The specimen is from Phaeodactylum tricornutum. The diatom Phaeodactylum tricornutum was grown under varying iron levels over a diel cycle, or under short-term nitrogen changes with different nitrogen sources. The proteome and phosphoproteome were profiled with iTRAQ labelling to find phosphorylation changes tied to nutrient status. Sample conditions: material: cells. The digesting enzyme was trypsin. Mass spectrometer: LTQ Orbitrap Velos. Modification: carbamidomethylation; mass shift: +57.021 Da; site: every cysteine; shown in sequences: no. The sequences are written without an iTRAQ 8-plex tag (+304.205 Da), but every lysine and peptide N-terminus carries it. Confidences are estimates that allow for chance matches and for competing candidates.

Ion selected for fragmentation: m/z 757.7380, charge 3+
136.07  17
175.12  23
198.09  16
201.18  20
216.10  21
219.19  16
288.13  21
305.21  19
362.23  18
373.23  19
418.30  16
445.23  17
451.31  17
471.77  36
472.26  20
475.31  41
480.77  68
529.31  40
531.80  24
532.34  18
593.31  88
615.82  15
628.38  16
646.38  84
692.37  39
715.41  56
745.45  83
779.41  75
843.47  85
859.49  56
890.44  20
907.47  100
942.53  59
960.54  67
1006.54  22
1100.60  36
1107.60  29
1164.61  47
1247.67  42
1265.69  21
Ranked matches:
* GIGNVNTFGTVQSVGTM(+15.99)IR (prob. 99%)
Elemental formula: C90[13C]7H163N28[15N]O31S; Calculated mass: 2270.1996 Da; Matched intensity: 79%; Bonds covered: 15 of 18; Taxon: Phaeodactylum tricornutum; Neutral mass: 2270.192 Da; Order taken from the database: G15-I18
Peak identities: {"175.12": "y1", "198.09": "int(NT-H2O)", "216.10": "int(NT)", "362.23": "b1", "445.23": "y8-H2O^2", "475.31": "b2", "529.31": "y5-CH4SO", "532.34": "b3", "593.31": "y5", "646.38": "b4", "692.37": "y6", "715.41": "y7-CH4SO", "745.45": "b5", "779.41": "y7", "843.47": "y8-CH4SO", "859.49": "b6", "890.44": "y8-NH3", "907.47": "y8", "942.53": "b7-H2O", "960.54": "b7", "1006.54": "y9", "1100.60": "y11-CH4SO", "1107.60": "b8", "1164.61": "b9", "1247.67": "b10-H2O", "1265.69": "b10"}